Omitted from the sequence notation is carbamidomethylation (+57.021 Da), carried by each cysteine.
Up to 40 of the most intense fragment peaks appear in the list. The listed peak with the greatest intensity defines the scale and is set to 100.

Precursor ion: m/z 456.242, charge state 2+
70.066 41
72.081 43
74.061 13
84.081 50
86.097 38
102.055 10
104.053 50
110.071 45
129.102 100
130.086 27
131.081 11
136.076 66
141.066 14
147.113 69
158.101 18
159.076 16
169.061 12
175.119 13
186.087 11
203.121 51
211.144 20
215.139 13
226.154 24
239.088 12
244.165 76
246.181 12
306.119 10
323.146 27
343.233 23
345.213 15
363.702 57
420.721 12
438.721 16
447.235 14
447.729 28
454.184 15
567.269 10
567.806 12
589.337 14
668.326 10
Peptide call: ANHMITPK
Match confidence: 0.99
Also possible: none
Mods: none | Chemical formula: C39H66N12O11S | Theoretical neutral mass: 910.4695 Da | Matched intensity: 69% | Bond coverage: 7 of 7 | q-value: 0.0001
Marked peaks:
147.113,y1
244.165,y2
345.213,y3
589.337,y5
363.702,y6^2
420.721,y7^2
186.087,b2
323.146,b3
454.184,b4
567.269,b5
129.102,y1-H2O
130.086,y1-NH3
226.154,y2-H2O
169.061,b2-NH3
306.119,b3-NH3
447.235,precursor-H2O^2
447.729,precursor-NH3^2
215.139,internal-IT
70.066,Imm-P
74.061,Imm-T
84.081,Imm-K-NH3
86.097,Imm-L/I
104.053,Imm-M
110.071,Imm-H

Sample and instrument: The enzyme used for digestion was trypsin.